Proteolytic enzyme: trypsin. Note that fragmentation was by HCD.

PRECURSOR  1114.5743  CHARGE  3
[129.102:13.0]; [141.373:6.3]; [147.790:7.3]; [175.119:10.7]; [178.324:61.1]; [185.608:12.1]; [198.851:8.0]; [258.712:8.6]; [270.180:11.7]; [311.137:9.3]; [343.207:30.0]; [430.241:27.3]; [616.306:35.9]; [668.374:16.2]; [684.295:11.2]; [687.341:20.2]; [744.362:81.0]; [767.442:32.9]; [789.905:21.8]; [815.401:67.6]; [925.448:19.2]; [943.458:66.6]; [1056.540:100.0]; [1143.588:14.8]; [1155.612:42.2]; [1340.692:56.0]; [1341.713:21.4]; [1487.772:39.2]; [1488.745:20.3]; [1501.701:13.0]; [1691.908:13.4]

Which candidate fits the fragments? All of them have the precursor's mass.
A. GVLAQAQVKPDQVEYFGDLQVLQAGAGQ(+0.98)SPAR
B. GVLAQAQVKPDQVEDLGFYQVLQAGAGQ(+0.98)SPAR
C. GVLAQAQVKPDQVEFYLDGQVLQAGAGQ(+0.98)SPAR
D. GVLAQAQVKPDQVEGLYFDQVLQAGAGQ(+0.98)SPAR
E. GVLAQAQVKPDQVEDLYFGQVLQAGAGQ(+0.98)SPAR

Final answer: E, GVLAQAQVKPDQVEDLYFGQVLQAGAGQ(+0.98)SPAR. Matched b and y ions stand at 14 for A, 16 for B, 15 for C, 14 for D and 18 for E.

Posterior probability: 95%
Interpreted peaks: a2 at 129.102 | y1 at 175.119 | b3 at 270.180 | internal-YF at 311.137 | y3 at 343.207 | y4 at 430.241 | y6 at 616.306 | b7 at 668.374 | y7 at 687.341 | y8 at 744.362 | b8 at 767.442 | b15++ at 789.905 | y9 at 815.401 | y10-H2O at 925.448 | y10 at 943.458 | y11 at 1056.540 | b21++ at 1143.588 | y12 at 1155.612 | y14 at 1340.692 | y15 at 1487.772 | b16 at 1691.908